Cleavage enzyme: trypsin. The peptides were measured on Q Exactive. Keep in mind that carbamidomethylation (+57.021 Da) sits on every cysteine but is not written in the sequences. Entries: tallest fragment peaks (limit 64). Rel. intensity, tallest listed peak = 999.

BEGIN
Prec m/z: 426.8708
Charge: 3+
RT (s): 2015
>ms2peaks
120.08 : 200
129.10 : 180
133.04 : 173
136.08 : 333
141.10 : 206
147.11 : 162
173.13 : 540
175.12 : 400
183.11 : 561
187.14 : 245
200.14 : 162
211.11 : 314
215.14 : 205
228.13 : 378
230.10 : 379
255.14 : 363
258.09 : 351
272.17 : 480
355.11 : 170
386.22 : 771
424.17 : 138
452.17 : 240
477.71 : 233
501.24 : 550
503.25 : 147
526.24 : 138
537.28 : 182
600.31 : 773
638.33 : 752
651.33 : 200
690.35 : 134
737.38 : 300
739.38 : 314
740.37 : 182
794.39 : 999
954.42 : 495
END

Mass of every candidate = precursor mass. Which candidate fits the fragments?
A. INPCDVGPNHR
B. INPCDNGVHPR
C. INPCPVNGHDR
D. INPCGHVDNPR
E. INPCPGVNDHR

Result: D, INPCGHVDNPR. Matches among the b and y ions: 6 for A, 7 for B, 6 for C, 11 for D and 6 for E.

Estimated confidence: 99%
Peak labels:
175.12  y1
272.17  y2
386.22  y3
501.24  y4
600.31  y5
737.38  y6
794.39  y7
954.42  y8
477.71  y8^2+
526.24  y9^2+
228.13  b2
255.14  y2-17
211.11  b2-17
200.14  a2
230.10  internal-PC-28
258.09  internal-PC
355.11  internal-CGH
133.04  Imm-C(cam)